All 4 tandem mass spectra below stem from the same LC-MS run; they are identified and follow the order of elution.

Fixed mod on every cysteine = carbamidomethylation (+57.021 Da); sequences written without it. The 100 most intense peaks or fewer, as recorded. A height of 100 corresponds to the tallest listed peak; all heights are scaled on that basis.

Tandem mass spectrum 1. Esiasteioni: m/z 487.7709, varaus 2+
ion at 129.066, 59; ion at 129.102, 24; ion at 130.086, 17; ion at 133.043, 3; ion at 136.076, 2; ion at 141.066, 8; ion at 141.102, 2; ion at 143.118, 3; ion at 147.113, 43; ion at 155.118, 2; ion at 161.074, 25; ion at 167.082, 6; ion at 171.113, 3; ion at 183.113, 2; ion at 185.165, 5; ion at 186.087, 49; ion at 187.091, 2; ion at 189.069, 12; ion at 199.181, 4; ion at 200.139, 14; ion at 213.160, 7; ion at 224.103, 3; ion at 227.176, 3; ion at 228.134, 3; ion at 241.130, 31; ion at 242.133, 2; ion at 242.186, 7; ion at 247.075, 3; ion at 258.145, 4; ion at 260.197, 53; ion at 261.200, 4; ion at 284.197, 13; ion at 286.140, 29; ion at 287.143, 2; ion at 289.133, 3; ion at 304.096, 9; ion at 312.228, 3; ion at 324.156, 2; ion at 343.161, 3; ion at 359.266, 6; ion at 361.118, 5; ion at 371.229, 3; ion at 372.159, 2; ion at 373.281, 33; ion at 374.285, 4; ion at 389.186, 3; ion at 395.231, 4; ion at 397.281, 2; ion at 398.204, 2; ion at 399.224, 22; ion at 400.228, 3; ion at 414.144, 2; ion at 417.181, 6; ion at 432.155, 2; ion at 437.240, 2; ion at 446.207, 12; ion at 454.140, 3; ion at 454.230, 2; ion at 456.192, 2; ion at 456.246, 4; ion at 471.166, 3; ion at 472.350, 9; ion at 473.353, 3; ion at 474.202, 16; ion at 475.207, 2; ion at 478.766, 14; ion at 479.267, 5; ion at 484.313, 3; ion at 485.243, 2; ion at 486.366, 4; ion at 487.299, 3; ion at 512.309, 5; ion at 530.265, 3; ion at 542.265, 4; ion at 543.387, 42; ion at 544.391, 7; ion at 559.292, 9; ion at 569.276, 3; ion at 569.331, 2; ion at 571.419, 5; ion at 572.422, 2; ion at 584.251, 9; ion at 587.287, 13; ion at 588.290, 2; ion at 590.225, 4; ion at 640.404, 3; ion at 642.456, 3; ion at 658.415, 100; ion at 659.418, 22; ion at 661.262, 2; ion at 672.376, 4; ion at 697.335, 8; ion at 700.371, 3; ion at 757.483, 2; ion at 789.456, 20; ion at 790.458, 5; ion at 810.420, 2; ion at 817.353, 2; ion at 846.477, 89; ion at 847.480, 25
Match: GAGMDGIILK (99%)
Calculated mass: 973.5267 Da
Mass error: +0.6 ppm
Ions assigned:
b2+: 129.066
y1-H2O+: 129.102
y1-NH3+: 130.086
int. GI-CO: 143.118
y1+: 147.113
int. GM-CO: 161.074
int. GI: 171.113
b3+: 186.087
b3+ isotope: 187.091
int. GM: 189.069
int. II-CO: 199.181
int. II: 227.176
y2-H2O+: 242.186
int. MD: 247.075
y2+: 260.197
y2+ isotope: 261.200
int. GII: 284.197
int. DGI: 286.140
int. DGI isotope: 287.143
int. GMD: 304.096
int. GMDG: 361.118
y3+: 373.281
y3+ isotope: 374.285
y7++: 395.231
int. GIIL: 397.281
int. DGII: 399.224
int. DGII isotope: 400.228
b5-H2O+: 414.144
int. MDGI: 417.181
b5+: 432.155
b6-H2O+: 471.166
parent-H2O++: 478.766
parent-H2O++ isotope: 479.267
y5+: 543.387
y5+ isotope: 544.391
b7-H2O+: 584.251
y6-H2O+: 640.404
y6+: 658.415
y6+ isotope: 659.418
b8-H2O+: 697.335
y7+: 789.456
y7+ isotope: 790.458
b9-H2O+: 810.420
y8+: 846.477
y8+ isotope: 847.480
Further peaks fit a co-eluting peptide: NIKDACDAVIVLK/3 at m/z 486.94, with b2+ 228.134, y3+ 359.266, y4+ 472.350, y5+ 571.419, y6+ 642.456, y7+ 757.483, b7+ 817.353

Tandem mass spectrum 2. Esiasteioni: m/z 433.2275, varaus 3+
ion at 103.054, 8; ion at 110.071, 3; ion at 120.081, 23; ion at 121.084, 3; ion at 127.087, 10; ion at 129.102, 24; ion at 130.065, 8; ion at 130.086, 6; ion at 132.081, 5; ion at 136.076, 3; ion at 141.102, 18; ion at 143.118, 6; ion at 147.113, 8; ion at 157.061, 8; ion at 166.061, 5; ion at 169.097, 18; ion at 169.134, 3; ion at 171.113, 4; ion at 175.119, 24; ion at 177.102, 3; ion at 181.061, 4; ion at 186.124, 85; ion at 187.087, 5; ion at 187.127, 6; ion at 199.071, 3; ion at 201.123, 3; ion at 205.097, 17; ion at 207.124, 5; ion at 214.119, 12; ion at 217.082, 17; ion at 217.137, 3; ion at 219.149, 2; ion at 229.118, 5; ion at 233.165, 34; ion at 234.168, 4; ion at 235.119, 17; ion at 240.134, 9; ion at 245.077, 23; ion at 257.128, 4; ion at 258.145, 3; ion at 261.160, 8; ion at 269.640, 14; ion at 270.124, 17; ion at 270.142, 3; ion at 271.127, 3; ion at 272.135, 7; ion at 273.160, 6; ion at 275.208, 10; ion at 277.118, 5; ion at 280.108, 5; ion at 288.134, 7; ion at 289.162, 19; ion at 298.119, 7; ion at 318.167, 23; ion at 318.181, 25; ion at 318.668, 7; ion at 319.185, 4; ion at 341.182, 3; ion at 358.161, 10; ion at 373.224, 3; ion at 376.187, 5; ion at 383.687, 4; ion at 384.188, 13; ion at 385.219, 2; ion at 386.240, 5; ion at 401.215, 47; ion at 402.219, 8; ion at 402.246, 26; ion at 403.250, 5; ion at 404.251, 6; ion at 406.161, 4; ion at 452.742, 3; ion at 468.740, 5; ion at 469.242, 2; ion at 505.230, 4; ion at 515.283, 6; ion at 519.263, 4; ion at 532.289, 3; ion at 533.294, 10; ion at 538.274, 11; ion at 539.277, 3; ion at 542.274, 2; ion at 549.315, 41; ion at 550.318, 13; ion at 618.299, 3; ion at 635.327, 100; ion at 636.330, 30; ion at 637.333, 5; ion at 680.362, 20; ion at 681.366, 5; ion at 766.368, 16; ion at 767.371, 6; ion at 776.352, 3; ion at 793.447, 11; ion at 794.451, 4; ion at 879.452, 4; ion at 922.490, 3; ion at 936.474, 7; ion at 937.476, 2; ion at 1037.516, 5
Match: FIDELFEEKK (99%)
Calculated mass: 1296.6602 Da
Mass error: +0.4 ppm
Ions assigned:
imm F: 120.081
imm F isotope: 121.084
y1-H2O+: 129.102
y1-NH3+: 130.086
y1+: 147.113
a2+: 233.165
a2+ isotope: 234.168
y4-H2O++: 258.145
b2+: 261.160
y2+: 275.208
b3+: 376.187
y3-H2O+: 386.240
y3+: 404.251
y7-H2O++: 452.742
b4+: 505.230
y4-H2O+: 515.283
y8++: 519.263
y4+: 533.294
y5+: 680.362
y5+ isotope: 681.366
y6+: 793.447
y6+ isotope: 794.451
y7+: 922.490
y8+: 1037.516
Further peaks fit a co-eluting peptide: NVFGLMPHPER/3 at m/z 432.89, with y1+ 175.119, b2+ 214.119, y3+ 401.215, y4+ 538.274, y5+ 635.327, y6+ 766.368, y7+ 879.452, y8+ 936.474

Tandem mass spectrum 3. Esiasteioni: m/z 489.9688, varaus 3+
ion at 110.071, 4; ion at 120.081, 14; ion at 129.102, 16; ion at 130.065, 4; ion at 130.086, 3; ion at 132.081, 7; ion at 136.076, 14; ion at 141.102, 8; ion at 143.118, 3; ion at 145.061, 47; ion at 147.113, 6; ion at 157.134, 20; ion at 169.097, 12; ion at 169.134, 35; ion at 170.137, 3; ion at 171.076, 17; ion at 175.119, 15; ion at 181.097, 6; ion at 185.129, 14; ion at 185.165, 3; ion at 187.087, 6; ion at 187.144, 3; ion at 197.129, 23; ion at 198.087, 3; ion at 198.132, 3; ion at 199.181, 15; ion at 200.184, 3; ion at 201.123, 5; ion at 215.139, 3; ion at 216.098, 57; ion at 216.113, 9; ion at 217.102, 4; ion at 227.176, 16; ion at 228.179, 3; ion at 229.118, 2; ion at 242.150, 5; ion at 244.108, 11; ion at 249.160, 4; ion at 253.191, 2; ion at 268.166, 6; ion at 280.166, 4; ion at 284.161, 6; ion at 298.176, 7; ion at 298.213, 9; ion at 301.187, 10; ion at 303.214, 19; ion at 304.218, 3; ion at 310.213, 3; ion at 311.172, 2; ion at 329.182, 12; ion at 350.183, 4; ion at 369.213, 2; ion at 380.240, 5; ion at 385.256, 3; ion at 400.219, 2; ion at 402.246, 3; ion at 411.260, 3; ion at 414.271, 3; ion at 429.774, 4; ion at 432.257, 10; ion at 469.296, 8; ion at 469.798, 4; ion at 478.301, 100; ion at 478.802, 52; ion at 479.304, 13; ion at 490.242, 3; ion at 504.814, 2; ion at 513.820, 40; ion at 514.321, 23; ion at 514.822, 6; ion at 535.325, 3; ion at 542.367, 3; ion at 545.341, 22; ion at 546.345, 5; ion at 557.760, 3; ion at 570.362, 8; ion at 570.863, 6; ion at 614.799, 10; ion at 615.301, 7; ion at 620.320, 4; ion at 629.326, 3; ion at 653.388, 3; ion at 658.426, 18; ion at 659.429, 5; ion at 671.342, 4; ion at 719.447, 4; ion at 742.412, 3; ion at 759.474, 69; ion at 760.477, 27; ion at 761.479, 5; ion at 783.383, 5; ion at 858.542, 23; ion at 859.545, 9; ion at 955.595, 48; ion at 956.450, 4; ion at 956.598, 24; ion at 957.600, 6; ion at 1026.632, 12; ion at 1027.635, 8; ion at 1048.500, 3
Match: SGALLAPVTLLEKR (99%)
Calculated mass: 1466.8821 Da
Mass error: +1.7 ppm
Ions assigned:
int. AP-CO: 141.102
b2+: 145.061
int. AL-CO: 157.134
int. AP: 169.097
int. PV-CO: 169.134
int. PV-CO isotope: 170.137
y1+: 175.119
int. AL: 185.129
int. TL-CO: 187.144
int. PV: 197.129
b3-H2O+: 198.087
int. PV isotope: 198.132
int. LL-CO: 199.181
int. LL-CO isotope: 200.184
int. VT: 201.123
int. TL: 215.139
b3+: 216.098
b3+ isotope: 217.102
int. LL: 227.176
int. LL isotope: 228.179
int. GAL: 242.150
int. APV: 268.166
int. PVT-H2O: 280.166
int. PVT: 298.176
int. ALL: 298.213
a4+: 301.187
y2+: 303.214
y2+ isotope: 304.218
b4-H2O+: 311.172
b4+: 329.182
int. APVT: 369.213
y6++: 380.240
int. PVTL: 411.260
y7++: 429.774
y3+: 432.257
y8-H2O++: 469.296
y8-H2O++ isotope: 469.798
y8++: 478.301
y8++ isotope: 478.802
y8++ 2nd isotope: 479.304
y9-H2O++: 504.814
y9++: 513.820
y9++ isotope: 514.321
y9++ 2nd isotope: 514.822
y4+: 545.341
y4+ isotope: 546.345
y10++: 570.362
y10++ isotope: 570.863
int. PVTLLE: 653.388
y5+: 658.426
y5+ isotope: 659.429
y6+: 759.474
y6+ isotope: 760.477
y6+ 2nd isotope: 761.479
y7+: 858.542
y7+ isotope: 859.545
y8+: 955.595
y8+ isotope: 956.598
y8+ 2nd isotope: 957.600
y9+: 1026.632
y9+ isotope: 1027.635

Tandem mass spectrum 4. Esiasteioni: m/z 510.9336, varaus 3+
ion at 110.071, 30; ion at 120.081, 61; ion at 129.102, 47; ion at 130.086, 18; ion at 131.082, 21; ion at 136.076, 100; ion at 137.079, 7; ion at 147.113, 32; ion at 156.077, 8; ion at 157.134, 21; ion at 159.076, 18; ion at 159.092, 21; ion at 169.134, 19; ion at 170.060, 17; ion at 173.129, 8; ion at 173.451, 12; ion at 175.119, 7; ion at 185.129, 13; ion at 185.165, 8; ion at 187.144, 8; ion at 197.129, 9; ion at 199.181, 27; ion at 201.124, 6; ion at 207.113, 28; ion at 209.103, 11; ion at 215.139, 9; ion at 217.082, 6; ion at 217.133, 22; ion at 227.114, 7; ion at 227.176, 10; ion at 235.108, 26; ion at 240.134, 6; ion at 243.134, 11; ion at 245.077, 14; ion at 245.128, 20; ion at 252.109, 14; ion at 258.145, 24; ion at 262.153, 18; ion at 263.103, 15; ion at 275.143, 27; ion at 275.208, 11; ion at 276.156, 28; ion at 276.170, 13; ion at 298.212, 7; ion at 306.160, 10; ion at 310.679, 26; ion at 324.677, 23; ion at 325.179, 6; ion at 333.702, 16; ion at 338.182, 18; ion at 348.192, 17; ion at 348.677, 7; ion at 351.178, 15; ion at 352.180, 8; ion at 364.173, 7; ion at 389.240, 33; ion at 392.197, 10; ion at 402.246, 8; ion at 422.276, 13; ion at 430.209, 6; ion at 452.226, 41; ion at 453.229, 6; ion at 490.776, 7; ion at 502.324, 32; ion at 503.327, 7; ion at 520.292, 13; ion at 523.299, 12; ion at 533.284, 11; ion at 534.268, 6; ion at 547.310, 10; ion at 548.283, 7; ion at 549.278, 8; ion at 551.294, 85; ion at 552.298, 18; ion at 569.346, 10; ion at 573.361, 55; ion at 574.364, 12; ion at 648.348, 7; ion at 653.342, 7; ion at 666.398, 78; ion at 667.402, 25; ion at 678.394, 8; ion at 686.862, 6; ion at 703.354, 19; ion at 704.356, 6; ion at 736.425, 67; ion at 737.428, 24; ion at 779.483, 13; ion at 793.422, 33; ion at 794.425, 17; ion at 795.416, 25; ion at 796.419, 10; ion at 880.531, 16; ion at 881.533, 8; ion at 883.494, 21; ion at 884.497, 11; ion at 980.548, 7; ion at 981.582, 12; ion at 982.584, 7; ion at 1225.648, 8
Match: ASFDETTLPFFKK (99%)
Calculated mass: 1529.7766 Da
Mass error: +1.5 ppm
Ions assigned:
imm F: 120.081
y1-H2O+: 129.102
y1-NH3+: 130.086
a2+: 131.082
y1+: 147.113
b2+: 159.076
y2+: 275.208
y5++: 333.702
int. PFF: 392.197
y3+: 422.276
int. PFFK: 520.292
y4+: 569.346
y5+: 666.398
y5+ isotope: 667.402
y11++: 686.862
y6+: 779.483
y7+: 880.531
y7+ isotope: 881.533
y8+: 981.582
y8+ isotope: 982.584
y10+: 1225.648
Further peaks fit a co-eluting peptide: TVHNVPFYALIEK/3 at m/z 510.95, with b2+ 201.124, y2+ 276.156, b3+ 338.182, y3+ 389.240, b4+ 452.226, y4+ 502.324, b5+ 551.294, y5+ 573.361, b6+ 648.348, y6+ 736.425, b7+ 795.416, y7+ 883.494, y8+ 980.548

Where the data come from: Species listed for the study: Sulfurospirillum multivorans and Sulfurospirillum cavolei NBRC 109482. Sample conditions: material: cells; extract: crude extract, short SDS gel cleanup. Cleavage enzyme: trypsin. The instrument was Orbitrap Fusion, and the fragmentation method was HCD.